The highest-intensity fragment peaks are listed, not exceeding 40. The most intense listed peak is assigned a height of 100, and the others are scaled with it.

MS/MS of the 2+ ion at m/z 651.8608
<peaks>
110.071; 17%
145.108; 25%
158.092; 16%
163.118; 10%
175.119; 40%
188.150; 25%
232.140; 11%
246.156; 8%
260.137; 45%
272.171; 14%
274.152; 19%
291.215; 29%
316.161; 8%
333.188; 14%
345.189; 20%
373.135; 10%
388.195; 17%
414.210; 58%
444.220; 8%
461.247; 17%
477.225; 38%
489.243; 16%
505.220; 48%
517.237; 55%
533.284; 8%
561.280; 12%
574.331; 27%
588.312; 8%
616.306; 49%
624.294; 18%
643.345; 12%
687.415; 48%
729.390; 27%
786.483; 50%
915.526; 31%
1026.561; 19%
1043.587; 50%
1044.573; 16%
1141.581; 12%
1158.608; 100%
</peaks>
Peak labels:
- 145.11: whole tag
- 158.09: y1-NH3
- 175.12: y1
- 232.14: y2
- 260.14: b1
- 316.16: y3-NH3
- 333.19: y3
- 388.20: b2
- 444.22: y4-NH3
- 461.25: y4
- 489.24: a3
- 517.24: b3
- 574.33: y5
- 588.31: a4
- 616.31: b4
- 643.35: precursor-NH3++
- 687.42: y6
- 729.39: b5
- 786.48: y7
- 915.53: y8
- 1026.56: y9-NH3
- 1043.59: y9
Putative peptide: [iTRAQ4plex]-DQEVLLQTGR [99%]
Mods: an iTRAQ 4-plex tag on the N-terminus
Chemical formula: C52[13C]3H95N16[15N]O19
Calculated mass: 1301.7061 Da
Error: +0.7 ppm
Matched intensity: 56%
Residues whose order the peaks leave open: none

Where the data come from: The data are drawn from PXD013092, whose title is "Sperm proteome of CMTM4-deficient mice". The sample comes from Mus musculus. Proteins were proteolysed with trypsin. The data come from Q Exactive.